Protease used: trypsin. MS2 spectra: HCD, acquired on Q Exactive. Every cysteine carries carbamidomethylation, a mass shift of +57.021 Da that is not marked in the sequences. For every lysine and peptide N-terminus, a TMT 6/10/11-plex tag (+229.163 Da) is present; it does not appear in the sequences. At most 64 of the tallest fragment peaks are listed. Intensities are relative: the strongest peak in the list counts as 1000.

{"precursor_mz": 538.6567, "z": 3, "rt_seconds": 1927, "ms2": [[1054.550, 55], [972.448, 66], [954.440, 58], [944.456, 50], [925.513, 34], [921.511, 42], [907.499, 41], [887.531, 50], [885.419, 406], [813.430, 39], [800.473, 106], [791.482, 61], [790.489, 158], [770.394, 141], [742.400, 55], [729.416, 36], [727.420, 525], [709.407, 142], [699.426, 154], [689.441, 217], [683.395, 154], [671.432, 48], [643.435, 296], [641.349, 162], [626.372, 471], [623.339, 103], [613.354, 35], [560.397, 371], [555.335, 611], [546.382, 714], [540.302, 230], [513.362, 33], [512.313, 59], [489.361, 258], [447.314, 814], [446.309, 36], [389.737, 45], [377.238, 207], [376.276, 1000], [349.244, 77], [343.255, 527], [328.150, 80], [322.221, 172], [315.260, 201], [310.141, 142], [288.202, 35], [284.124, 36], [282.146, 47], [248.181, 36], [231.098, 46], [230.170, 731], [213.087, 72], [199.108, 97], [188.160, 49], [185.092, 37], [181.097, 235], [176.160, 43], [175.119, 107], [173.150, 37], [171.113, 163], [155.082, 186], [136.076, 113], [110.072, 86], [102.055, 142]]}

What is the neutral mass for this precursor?
(m/z − 1.00728) × 3 = 1612.948 Da.

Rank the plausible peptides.
LPDATPTELAK, confident, 99%

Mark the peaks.
y(1) 376.28, y(2) 447.31, intact tag 230.17, b(3) 555.34, b(1) 343.26, b(5) 727.42, b(4) 626.37, y(3) 560.40, internal TP-H2O 181.10, y(4) 689.44, a(1) 315.26, internal TP-CO 171.11, y(5) 790.49, a(5) 699.43, Imm-E 102.06, b(5)-H2O 709.41, internal PTE-H2O 310.14, internal TP 199.11, internal PTE 328.15, internal PD 213.09, y(4)-H2O 671.43, internal TE 231.10, internal PD-CO 185.09, internal PDA 284.12, b(7) 925.51
Likely co-fragmented peptide: FYTEDSPGLK, charge 3, m/z 538.97; its peaks: y(2) 489.36, b(2) 540.30, y(3) 546.38, b(3) 641.35, y(4) 643.44, b(4) 770.39, b(5) 885.42, b(6) 972.45